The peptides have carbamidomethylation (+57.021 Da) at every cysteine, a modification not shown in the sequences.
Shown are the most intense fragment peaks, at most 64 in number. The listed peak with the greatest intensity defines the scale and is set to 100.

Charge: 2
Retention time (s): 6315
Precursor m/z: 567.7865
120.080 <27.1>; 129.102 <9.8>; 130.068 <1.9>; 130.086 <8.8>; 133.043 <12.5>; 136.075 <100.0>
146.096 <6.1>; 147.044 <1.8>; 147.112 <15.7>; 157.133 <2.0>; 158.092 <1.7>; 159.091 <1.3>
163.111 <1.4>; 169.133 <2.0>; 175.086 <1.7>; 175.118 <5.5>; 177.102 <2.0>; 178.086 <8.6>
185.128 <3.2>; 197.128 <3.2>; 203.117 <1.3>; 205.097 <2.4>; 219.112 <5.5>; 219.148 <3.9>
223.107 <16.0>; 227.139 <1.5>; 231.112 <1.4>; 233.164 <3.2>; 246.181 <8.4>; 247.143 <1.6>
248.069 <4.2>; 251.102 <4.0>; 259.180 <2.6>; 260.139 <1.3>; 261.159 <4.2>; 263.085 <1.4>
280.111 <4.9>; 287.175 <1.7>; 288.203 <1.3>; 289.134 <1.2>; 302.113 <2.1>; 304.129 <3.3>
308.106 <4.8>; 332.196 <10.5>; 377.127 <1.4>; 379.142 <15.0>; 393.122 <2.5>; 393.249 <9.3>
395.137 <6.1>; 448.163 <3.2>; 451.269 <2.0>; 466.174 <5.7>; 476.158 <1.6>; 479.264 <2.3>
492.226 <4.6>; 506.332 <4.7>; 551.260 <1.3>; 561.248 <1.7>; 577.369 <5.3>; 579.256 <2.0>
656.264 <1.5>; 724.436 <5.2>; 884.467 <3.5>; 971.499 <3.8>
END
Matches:
  YSCFALFVK (prob. 99%)
Modifications: only the fixed ones | Calculated mass: 1133.5580 Da | Mass error: +0.4 ppm | Explained intensity: 82% | Bonds covered: 8 of 8 | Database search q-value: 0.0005 | From protein: DNA-dependent protein kinase catalytic subunit (PRKDC, P78527) | Protein positions: 701-709 | Species: Homo sapiens | Order taken from the database: none
Ions assigned: 120.080 (immonium F); 129.102 (y1-H2O); 130.086 (y1-NH3); 133.043 (immonium C(cam)); 136.075 (immonium Y); 147.112 (y1); 157.133 (int(AL-CO)); 185.128 (int(AL)); 219.112 (int(FA)); 219.148 (int(FV-CO)); 223.107 (a2); 233.164 (int(LF-CO)); 246.181 (y2); 247.143 (int(FV)); 248.069 (int(SC)); 251.102 (b2); 261.159 (int(LF)); 280.111 (int(CF-CO)); 308.106 (int(CF)); 332.196 (int(FAL)); 377.127 (int(SCF-H2O)); 379.142 (int(CFA)); 393.122 (b3-H2O); 393.249 (y3); 395.137 (int(SCF)); 466.174 (int(SCFA)); 479.264 (int(FALF)); 492.226 (int(CFAL)); 506.332 (y4); 577.369 (y5); 724.436 (y6); 884.467 (y7); 971.499 (y8)

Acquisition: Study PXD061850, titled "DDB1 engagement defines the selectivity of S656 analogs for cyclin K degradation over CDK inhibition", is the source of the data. The sample material stems from Homo sapiens. Cleavage enzyme: trypsin. MS instrument: Q Exactive HF | fragmentation: HCD.